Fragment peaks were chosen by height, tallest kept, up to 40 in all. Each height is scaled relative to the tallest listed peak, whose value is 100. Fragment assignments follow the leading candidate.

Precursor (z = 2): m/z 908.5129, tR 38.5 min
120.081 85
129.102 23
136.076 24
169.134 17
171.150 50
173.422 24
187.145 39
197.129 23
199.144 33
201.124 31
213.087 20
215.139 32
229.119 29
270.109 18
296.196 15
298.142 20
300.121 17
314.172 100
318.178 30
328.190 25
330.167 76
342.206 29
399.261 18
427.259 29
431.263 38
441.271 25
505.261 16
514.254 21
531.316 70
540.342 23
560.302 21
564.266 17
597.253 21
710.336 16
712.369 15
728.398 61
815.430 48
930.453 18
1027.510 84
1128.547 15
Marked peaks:
immonium F 120.081
y1-H2O+ 129.102
a2+ 187.145
b2-H2O+ 197.129
b2+ 215.139
internal-PVV 296.196
b3+ 330.167
y5+ 531.316
Proposed peptides:
1) TIDLPVVGEFTIPISSK 40%
2) something else 60%

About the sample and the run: The sample was prepared from Arabidopsis thaliana. Sample conditions: strain: T87 cell line; material: cultured cells; genotype: stably expressing 3xFLAG-10xHis-NRPE1 and GFP; extract: anti-FLAG affinity purified Pol V complex; medium: JPL3 medium. Digested with trypsin. These are HCD spectra acquired on Q Exactive.